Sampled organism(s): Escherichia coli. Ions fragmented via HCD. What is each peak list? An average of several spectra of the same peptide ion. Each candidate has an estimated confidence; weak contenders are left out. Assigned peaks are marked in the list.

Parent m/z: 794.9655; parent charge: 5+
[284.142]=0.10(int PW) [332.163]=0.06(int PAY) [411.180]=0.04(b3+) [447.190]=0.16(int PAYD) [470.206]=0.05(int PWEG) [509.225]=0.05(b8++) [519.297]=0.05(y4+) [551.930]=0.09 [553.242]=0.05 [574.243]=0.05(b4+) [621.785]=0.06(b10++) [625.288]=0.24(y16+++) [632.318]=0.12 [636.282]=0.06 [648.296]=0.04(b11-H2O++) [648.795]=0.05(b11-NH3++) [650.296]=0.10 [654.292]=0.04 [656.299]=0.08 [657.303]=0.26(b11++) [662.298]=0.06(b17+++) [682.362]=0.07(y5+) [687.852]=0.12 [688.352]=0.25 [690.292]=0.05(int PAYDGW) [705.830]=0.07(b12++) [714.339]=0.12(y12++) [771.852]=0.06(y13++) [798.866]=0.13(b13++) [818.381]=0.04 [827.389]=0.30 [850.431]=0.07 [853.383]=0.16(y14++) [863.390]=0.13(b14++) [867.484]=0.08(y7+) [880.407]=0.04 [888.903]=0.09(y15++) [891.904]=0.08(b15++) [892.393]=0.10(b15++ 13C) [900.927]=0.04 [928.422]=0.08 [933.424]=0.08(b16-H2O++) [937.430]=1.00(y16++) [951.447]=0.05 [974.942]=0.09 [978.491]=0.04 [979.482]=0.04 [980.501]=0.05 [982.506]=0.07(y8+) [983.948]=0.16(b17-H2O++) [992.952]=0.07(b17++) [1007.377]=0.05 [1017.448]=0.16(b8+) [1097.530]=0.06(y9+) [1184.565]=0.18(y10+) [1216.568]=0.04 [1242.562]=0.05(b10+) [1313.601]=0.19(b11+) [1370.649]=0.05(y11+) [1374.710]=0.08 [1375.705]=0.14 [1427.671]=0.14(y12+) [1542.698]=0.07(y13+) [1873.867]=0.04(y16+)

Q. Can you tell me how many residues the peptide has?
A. The peptide has 34 residues.

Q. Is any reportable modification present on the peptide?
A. Nope.

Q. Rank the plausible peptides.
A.
1. HSWYKDEAPQAPWEGTTIPAYDGWSDDGKYSWVK - very strong, 99%

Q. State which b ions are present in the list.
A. b3, b4, b8, b10, b11, b12, b13, b14, b15 and b17.

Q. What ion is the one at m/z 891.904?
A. Peak m/z 891.904 -> b15++: the first 15 residues (HSWYKDEAPQAPWEG), charge 2+.